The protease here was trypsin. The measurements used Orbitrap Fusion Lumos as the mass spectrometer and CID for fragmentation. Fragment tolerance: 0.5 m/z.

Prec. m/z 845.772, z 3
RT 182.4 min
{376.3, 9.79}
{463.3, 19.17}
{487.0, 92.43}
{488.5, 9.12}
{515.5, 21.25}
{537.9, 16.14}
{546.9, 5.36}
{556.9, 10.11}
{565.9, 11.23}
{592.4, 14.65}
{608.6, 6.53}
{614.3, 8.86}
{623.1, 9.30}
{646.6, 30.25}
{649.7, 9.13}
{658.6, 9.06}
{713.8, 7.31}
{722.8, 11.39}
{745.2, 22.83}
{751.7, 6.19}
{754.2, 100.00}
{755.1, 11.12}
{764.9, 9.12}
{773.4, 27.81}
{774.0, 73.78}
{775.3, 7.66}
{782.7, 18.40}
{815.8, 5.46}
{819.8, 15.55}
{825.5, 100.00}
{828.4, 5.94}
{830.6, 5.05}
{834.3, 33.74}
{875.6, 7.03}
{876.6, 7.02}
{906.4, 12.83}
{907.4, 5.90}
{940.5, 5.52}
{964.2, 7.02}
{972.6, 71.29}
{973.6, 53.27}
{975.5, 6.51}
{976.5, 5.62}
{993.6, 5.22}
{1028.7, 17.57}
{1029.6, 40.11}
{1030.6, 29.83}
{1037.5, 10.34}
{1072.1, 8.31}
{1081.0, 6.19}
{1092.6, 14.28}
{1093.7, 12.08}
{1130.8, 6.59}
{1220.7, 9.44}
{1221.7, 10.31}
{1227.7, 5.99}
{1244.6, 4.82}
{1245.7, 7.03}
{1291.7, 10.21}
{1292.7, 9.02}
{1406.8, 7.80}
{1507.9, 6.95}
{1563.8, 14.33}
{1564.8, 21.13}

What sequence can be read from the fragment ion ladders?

A neutral mass of 2534.294 Da follows from the precursor at m/z 845.772 with charge 3+.

y ladder, read from the C-terminal end, beginning with water plus a proton (19.018):
y1 376.3: +357.3 = K(+229.16)
y2 463.3: +87.0 = S
y3 592.4: +129.1 = E
y5 875.6: +283.2 = possibly P + W
y6 972.6: +97.0 = P
y7 1029.6: +57.0 = G
y8 1130.8: +101.2 = T
y9 1244.6: +113.8 = N
Subtracting the last y ion from MH+: 1290.7 = a gap, not read here

b-ion ladder, read starting at the N-terminus, from a single proton (1.007):
b(n) 775.3: +774.3 = a gap, not read here
b(n) 906.4: +131.1 = M
b(n) 993.6: +87.2 = S
b(n) 1092.6: +99.0 = V
b(n) 1220.7: +128.1 = Q
b(n) 1291.7: +71.0 = A
b(n) 1563.8: +272.1 = a gap, not read here

Partial sequence: [774.3]MSVQANTGP[283.2]ESK(+229.16).

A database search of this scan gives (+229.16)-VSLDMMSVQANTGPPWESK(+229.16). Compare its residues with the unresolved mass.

The gap of 774.3 is (+229.16)-VSLDM, calculated 774.415.
The gap of 283.2 is PW, calculated 283.132.
The peptide's calculated mass is 2534.291 Da.

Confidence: 99%
Matched peaks: 376.3 (y1), 463.3 (y2), 592.4 (y3), 875.6 (y5), 972.6 (y6), 487.0 (y6(2+)), 1029.6 (y7), 515.5 (y7(2+)), 1130.8 (y8), 565.9 (y8(2+)), 1244.6 (y9), 623.1 (y9(2+)), 658.6 (y10(2+)), 722.8 (y11(2+)), 815.8 (y13(2+)), 775.3 (b5), 906.4 (b6), 993.6 (b7), 1092.6 (b8), 546.9 (b8(2+)), 1220.7 (b9), 1291.7 (b10), 646.6 (b10(2+)), 754.2 (b12(2+)), 1563.8 (b13), 782.7 (b13(2+)), 1037.5 (b17(2+)), 1227.7 (y9-NH3), 975.5 (b7-H2O), 773.4 (b13-H2O(2+)), 907.4 (b6 M+1), 973.6 (y6 M+1), 1030.6 (y7 M+1), 1093.7 (b8 M+1), 1292.7 (b10 M+1)